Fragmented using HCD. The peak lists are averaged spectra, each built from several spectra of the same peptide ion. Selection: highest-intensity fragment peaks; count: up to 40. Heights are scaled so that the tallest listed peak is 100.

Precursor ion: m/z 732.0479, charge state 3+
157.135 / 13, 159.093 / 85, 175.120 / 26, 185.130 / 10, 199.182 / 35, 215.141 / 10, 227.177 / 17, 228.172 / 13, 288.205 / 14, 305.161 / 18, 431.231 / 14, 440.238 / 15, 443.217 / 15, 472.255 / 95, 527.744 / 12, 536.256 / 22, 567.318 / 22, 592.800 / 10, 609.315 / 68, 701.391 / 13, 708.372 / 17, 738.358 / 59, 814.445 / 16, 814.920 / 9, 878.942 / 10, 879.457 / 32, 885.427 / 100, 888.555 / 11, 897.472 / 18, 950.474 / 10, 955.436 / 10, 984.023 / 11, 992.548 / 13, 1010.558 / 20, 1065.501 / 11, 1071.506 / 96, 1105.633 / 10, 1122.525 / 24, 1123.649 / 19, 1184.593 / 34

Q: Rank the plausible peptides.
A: Q(pyro)VVKEGATTLLWFEHPAER
How sure: secure, 99%
Other candidates: n/a

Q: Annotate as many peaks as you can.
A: 175.120 y(1), 472.255 y(4), 609.315 y(5), 305.161 y(5)^2, 738.358 y(6), 885.427 y(7), 443.217 y(7)^2, 1071.506 y(8), 536.256 y(8)^2, 1184.593 y(9), 592.800 y(9)^2, 878.942 y(15)^2, 567.318 b(5), 897.472 b(9), 1010.558 b(10), 1123.649 b(11), 527.744 y(8)-NH3^2, 879.457 b(9)-H2O, 440.238 b(9)-H2O^2, 1105.633 b(11)-H2O, 199.182 LL-CO internal, 215.141 TL internal, 227.177 LL internal, 228.172 VK internal, 159.093 immonium W

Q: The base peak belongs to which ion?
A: That peak, m/z 885.427, is y(7): the last 7 residues (FEHPAER), charge 1+.

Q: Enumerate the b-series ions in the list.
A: b5, b9, b10 and b11.

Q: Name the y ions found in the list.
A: y1, y4, y5, y6, y7, y8, y9 and y15.